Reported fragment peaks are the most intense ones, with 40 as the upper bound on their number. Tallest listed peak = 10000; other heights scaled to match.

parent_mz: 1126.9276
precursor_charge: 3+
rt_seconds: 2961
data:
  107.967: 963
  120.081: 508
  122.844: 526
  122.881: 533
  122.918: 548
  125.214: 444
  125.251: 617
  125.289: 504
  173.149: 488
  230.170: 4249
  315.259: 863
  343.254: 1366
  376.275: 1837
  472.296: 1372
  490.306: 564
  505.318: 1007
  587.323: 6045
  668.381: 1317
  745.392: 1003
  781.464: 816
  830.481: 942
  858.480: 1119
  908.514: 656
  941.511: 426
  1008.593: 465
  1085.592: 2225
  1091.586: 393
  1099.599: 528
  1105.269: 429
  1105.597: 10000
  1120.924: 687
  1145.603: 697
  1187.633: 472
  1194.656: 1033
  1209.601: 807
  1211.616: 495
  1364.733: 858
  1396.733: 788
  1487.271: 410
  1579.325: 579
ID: (tmt)-IEN(deam)GTIM(ox)GFPGAETYK(tmt)GENLLYEK(tmt), probability 99%
Formula: C144[13C]12H243N30[15N]3O47S | Calculated mass: 3377.7673 Da | Error: -1.9 ppm | Share of listed intensity explained: 84% | Bond coverage: 14 of 23 | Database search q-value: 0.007 | Residues whose order the peaks leave open: G4-T5, G8-F9, P10-E13, T14-K16, G17-E18, N19-L20
Fragment matches: 1105.60 (p-CH4SO³⁺), 587.32 (b3), 230.17 (whole tag), 1085.59 (y15²⁺), 376.28 (y1), 472.30 (b2), 343.25 (b1), 668.38 (y3), 858.48 (b6), 1194.66 (y8), 505.32 (y2), 745.39 (b5), 830.48 (a6), 315.26 (a1), 1364.73 (y21-CH4SO²⁺), 781.46 (y4), 1209.60 (b9), 1396.73 (y21²⁺), 1145.60 (b9-CH4SO), 1120.92 (p-H2O³⁺), 908.51 (y11²⁺), 120.08 (F immonium), 1187.63 (y17²⁺), 1008.59 (y6), 941.51 (b7-CH4SO)

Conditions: The sample comes from Eriocheir sinensis. Recorded for this sample: material: androgenic gland. Proteins were subjected to digestion with trypsin. Instrument: Q Exactive HF (fragmentation by HCD).